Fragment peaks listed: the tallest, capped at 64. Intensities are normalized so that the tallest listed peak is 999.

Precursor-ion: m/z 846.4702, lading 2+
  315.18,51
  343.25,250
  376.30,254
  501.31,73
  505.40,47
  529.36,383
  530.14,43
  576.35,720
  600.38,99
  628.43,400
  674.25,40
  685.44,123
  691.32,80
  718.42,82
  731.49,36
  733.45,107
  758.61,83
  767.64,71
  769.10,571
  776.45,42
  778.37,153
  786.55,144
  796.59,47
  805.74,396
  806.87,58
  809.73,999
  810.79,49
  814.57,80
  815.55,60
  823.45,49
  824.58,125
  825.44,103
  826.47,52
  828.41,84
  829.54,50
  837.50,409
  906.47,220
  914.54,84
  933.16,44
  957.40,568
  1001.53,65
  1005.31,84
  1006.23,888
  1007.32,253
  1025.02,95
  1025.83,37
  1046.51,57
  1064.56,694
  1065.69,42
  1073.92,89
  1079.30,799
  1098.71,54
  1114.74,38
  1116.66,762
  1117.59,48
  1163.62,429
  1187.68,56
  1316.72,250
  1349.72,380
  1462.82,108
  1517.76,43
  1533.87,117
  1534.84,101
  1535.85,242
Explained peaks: 315.18 = a1 | 343.25 = b1 | 376.30 = y1 | 501.31 = a2 | 505.40 = y2 | 529.36 = b2 | 576.35 = y3 | 600.38 = a3 | 628.43 = b3 | 685.44 = b4 | 691.32 = y4 | 758.61 = a5 | 778.37 = y5 | 786.55 = b5 | 837.50 = precursor-H2O++ | 906.47 = y7 | 914.54 = b7 | 1001.53 = b8 | 1046.51 = y9-H2O | 1064.56 = y9 | 1065.69 = y9 isotope | 1098.71 = b9-H2O | 1116.66 = b9 | 1117.59 = b9 isotope | 1163.62 = y10 | 1187.68 = b10 | 1316.72 = b11 | 1349.72 = y11
Suggested sequence: [TMT6plex]-LWVGTGASDAEK[TMT6plex]
Estimated confidence: high
Molecular formula: C70[13C]8H124N16[15N]2O23; Theoretical neutral mass: 1690.9296 Da; Matched intensity: 49%; Cleavages seen: 10 of 11; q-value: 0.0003; Taxon: Rattus norvegicus; Precursor neutral mass: 1690.926 Da; Specificity: one end was not made by the enzyme; Residues whose order the peaks leave open: G6-A7

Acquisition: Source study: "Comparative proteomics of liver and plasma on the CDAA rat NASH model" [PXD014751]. Sample from Rattus norvegicus. Conditions of this sample: strain: Han Wistar (RjHan:WI); time: 12 weeks on diet; diet: CDAA and CSAA animals mixed in one TMT plex. Proteins were subjected to digestion with trypsin. The peptide ions were fragmented by CID; the mass spectrometer was Orbitrap Fusion Lumos. Expect fragment mass errors of up to 0.5 m/z.